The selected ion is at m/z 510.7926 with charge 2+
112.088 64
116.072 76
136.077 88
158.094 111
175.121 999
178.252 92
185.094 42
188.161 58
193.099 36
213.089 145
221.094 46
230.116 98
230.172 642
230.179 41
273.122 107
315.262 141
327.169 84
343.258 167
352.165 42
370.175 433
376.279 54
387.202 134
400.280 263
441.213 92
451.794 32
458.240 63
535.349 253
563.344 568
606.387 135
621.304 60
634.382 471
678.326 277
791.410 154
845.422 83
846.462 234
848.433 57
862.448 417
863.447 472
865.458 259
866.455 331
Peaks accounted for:
175.121,y_1
387.202,y_3
458.240,y_4
621.304,y_5
678.326,y_6
343.258,b_1
400.280,b_2
563.344,b_3
634.382,b_4
846.462,b_6
158.094,y_1-NH3
273.122,y_2-NH3
370.175,y_3-NH3
441.213,y_4-NH3
315.262,a_1
535.349,a_3
606.387,a_4
185.094,int. PD-CO
193.099,int. GY-CO
213.089,int. PD
221.094,int. GY
112.088,imm. R-NH3
136.077,imm. Y
230.172,cleaved tag
Matches:
- (+229.16)-LGYAPDR (98%)
Formula: C43[13C]4H74N11[15N]O13 | Theoretical neutral mass: 1019.5603 Da | Bonds covered: 5 of 6 | From protein: DNA primase (dnaG, B8FTY2) | Taxon: Desulfitobacterium hafniense | Precursor neutral mass: 1019.571 Da | Order taken from the database: P5-D6

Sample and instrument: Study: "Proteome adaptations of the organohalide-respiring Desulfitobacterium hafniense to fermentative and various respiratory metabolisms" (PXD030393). The sample analysed here came from Desulfitobacterium hafniense DCB-2. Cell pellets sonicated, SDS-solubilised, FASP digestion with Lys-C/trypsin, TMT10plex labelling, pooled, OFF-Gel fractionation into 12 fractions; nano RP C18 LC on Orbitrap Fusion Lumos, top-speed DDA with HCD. Experimental condition: strain: DCB-2; material: cells; extract: OFF-Gel peptide fraction; fraction: 06. Peptides were produced with trypsin as the protease. Acquired on Orbitrap Fusion Lumos with HCD.